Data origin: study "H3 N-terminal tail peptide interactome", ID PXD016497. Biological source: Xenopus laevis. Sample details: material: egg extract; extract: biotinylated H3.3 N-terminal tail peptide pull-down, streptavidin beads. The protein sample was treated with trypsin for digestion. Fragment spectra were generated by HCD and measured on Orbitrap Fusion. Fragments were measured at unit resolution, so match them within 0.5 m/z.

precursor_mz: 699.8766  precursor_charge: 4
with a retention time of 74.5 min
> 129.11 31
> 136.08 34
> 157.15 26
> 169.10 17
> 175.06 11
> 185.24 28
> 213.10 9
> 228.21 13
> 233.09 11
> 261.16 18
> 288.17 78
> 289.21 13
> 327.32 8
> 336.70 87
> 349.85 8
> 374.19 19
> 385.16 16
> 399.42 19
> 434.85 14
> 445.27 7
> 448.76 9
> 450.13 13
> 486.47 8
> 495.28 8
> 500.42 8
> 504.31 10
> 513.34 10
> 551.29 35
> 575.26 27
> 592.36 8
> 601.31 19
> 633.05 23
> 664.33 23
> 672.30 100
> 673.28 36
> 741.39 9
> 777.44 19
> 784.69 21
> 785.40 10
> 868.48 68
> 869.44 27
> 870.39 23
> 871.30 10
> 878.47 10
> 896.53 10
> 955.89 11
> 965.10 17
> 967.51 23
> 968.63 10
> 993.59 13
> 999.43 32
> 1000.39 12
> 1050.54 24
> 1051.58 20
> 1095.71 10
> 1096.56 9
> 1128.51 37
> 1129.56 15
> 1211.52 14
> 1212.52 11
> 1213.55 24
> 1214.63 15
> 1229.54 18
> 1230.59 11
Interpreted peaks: 175.06 -> y1 +R, 288.17 -> y2 +I, 504.31 -> y4 +TD, 575.26 -> y5 +A, 672.30 -> y6 +P, 336.70 -> y6^2, 868.48 -> y8 +PV, 434.85 -> y8^2, 967.51 -> y9 +V, 1095.71 -> y10 +K, 784.69 -> y14^2, 213.10 -> b2 +VI, 513.34 -> b4 +YH, 741.39 -> b6 +LD, 999.43 -> b8 +EE, 500.42 -> b8^2, 1128.51 -> b9 +E, 1229.54 -> b10 +T, 965.10 -> b16^2, 385.16 -> y3-H2O, 495.28 -> b4-H2O, 1211.52 -> b10-H2O or y21^2, 136.08 -> Imm-Y, 673.28 -> y6 iso1, 869.44 -> y8 iso1, 968.63 -> y9 iso1, 1000.39 -> b8 iso1, 1096.56 -> y10 iso1, 1129.56 -> b9 iso1, 1230.59 -> b10 iso1
Best match: VIYHLDEEETPYLVKVPVPATDIR - 0.99
Mods: none | Formula: C129H202N30O39 | Calculated mass: 2795.4745 Da | Measured neutral mass: 2795.477 Da | Order not fixed by the main ion series: V1-I2, Y3-H4, L5-D6, P11-V14, P17-V18, T21-D22